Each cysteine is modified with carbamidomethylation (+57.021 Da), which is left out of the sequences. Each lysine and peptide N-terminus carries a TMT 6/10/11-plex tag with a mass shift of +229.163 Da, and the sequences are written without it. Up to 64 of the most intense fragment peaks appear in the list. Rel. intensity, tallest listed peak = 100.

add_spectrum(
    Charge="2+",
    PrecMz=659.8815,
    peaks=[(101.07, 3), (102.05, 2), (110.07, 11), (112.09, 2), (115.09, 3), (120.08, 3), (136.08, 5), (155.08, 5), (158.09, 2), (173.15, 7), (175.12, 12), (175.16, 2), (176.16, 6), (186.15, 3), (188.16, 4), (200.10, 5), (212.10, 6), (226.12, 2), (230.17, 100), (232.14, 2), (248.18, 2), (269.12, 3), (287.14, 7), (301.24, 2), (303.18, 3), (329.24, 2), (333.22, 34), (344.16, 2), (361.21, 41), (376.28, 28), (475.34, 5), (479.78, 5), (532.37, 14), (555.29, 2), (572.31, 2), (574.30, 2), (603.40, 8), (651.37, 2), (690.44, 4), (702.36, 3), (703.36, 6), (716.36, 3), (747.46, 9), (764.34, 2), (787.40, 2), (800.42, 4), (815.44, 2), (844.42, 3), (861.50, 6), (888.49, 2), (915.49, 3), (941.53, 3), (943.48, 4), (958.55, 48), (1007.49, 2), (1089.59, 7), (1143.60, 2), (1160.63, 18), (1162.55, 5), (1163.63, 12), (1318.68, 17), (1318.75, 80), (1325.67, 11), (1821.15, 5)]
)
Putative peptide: MPNGSAGVK
Conf.: firm
Alternative assignments: none
Modified residues: only the fixed ones
Molecular formula: C51[13C]8H101N13[15N]2O16S
Intensity explained: 66%
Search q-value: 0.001
Source protein: Heat shock 70 kDa protein 4L (HSPA4L, O95757)
Neutral mass: 1317.748 Da
Matched peaks: 230.17 whole tag, 269.12 internal-PNG, 333.22 a1, 361.21 b1, 376.28 y1, 475.34 y2, 479.78 y8 2+, 532.37 y3, 572.31 b3, 603.40 y4, 651.37 parent-NH3 2+, 690.44 y5, 716.36 b5, 747.46 y6, 787.40 b6, 844.42 b7, 861.50 y7, 915.49 a8, 941.53 y8-NH3, 943.48 b8, 958.55 y8, 1318.75 parent

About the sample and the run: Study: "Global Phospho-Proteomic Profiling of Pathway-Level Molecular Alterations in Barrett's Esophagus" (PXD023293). Species of origin: Homo sapiens. Experimental condition: material: esophageal biopsy; multiplexed: Barrett's esophagus, paired adjacent normal and non-Barrett's control biopsies. Enzyme: trypsin. The measurements were made on Q Exactive HF-X. The peak lists were processed by MaxQuant, which moves fragments of known charge to their 1+ m/z.